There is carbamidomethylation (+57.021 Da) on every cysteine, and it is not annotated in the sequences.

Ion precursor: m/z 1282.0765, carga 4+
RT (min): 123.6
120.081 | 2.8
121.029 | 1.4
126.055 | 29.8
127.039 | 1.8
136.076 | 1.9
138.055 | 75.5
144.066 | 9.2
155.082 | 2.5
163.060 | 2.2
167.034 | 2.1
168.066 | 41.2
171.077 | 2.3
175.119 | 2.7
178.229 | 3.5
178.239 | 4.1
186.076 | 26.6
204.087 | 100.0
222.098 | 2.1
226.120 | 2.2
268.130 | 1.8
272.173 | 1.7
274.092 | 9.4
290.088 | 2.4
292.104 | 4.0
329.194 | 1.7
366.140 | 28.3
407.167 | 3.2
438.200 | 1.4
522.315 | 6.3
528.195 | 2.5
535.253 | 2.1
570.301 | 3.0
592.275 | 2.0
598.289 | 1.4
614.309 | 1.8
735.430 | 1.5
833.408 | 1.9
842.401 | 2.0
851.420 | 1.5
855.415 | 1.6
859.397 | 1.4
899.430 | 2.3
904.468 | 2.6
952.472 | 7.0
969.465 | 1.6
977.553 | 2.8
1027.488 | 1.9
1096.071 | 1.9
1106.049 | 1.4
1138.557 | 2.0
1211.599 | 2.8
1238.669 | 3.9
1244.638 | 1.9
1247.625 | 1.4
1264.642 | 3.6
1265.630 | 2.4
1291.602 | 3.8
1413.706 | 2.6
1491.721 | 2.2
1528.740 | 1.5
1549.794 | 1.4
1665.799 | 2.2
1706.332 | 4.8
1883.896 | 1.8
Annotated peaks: -
Best hit: unassigned
Measured neutral mass: 5124.277 Da

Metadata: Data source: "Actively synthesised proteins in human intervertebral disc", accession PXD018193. The biological source of the sample is Homo sapiens. Digestion: trypsin. How were the spectra acquired? On Orbitrap Fusion Lumos, using HCD.